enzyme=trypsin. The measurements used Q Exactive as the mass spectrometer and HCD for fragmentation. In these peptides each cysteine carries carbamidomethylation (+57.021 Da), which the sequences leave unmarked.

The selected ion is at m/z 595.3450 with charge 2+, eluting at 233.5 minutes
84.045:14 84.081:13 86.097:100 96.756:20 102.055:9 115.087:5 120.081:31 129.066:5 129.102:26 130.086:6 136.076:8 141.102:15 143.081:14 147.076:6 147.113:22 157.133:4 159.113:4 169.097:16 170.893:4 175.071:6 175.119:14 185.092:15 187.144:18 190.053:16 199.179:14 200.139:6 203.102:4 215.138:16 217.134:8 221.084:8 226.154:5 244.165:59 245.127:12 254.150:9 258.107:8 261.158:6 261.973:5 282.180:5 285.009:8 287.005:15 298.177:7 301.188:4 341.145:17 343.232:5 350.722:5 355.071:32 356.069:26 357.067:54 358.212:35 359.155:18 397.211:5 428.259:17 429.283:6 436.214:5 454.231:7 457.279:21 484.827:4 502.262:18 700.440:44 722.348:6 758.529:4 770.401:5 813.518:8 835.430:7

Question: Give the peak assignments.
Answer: 147.113 is y1 | 244.165 is y2 | 343.232 is y3 | 700.440 is y6 | 350.722 is y6²⁺ | 813.518 is y7 | 175.071 is b2 | 129.102 is y1-H2O | 130.086 is y1-NH3 | 226.154 is y2-H2O | 258.107 is b3-H2O | 359.155 is b4-H2O | 147.076 is a2 | 358.212 is internal LPF | 457.279 is internal PFLV | 84.081 is imm K-NH3 | 86.097 is imm L/I | 120.081 is imm F

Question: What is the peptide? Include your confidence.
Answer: SSTTLPFLVPK
Certainty: 0.99
Other possibilities: none

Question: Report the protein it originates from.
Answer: TOG domain-containing protein (TRIADDRAFT_58366, B3S1W8, Trichoplax adhaerens), residues 1951 to 1961.

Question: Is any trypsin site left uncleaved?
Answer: None present.

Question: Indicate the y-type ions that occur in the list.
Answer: y1, y2, y3, y6 and y7.

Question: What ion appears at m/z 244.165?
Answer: Peak at m/z 244.165, assigned y2: the last 2 residues (PK), charge 1+.